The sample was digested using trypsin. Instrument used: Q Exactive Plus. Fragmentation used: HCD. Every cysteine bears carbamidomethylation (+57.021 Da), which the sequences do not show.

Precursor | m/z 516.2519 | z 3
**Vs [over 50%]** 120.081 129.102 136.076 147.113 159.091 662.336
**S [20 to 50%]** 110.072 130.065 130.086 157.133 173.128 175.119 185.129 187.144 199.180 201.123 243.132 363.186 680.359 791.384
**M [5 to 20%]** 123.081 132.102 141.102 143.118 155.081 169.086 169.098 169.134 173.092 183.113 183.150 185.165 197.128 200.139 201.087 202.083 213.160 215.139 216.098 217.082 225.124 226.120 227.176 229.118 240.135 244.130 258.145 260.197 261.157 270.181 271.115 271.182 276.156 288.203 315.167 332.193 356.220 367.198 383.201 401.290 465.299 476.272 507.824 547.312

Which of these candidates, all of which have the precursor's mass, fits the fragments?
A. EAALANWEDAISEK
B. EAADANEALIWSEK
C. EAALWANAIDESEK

Option A. A count of matched b and y ions gives 8 for A, 4 for B and 5 for C.

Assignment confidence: 0.99
Peaks accounted for: y1-H2O = 129.102, y1-NH3 = 130.086, y1 = 147.113, W immonium = 159.091, a2 = 173.092, b2 = 201.087, a3 = 244.130, y2-H2O = 258.145, y2 = 276.156, y3 = 363.186, b4-H2O = 367.198, y4 = 476.272, y5 = 547.312, y6 = 662.336, y7 = 791.384